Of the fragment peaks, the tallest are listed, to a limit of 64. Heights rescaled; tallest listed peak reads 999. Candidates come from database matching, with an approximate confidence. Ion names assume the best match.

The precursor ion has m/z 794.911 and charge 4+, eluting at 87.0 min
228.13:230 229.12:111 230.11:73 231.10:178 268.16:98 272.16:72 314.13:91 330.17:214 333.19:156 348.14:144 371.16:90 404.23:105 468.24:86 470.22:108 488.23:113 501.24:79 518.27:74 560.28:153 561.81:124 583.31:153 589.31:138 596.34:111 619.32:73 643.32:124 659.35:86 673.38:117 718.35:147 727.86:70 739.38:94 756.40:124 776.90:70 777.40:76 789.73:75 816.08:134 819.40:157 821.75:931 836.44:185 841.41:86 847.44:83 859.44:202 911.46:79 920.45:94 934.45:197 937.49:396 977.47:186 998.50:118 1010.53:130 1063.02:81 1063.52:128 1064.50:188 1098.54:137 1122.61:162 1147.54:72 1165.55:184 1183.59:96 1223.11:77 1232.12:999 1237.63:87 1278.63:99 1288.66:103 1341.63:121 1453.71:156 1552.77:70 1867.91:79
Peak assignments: no ion series assigned
Call: no reliable match
Precursor neutral mass: 3175.615 Da

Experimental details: Peptides were generated by digestion with trypsin. How were the spectra acquired? On Q Exactive HF, using HCD.